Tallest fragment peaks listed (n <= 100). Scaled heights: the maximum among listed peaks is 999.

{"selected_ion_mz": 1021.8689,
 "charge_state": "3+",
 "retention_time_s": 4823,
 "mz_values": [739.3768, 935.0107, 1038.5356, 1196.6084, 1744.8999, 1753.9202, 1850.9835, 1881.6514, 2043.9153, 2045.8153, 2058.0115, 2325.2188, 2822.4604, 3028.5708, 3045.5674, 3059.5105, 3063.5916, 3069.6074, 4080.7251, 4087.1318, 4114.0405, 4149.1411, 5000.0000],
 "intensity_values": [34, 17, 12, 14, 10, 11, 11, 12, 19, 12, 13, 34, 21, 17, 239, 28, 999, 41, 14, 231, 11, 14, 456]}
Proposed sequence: QIHAQEIEELKHANLIGTALDPSNFFK (60%)
Assigned peaks:
  739.3768 y6
  1038.5356 y9
  1196.6084 y11
  1744.8999 y16
  1850.9835 b16-NH3
  2325.2188 b21
  2822.4604 y25
  3063.5916 precursor

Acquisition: Biological source: Adineta vaga. The sample: material: whole animal soluble protein extract. Protease for the digest: trypsin. Spectra from timsTOF Pro.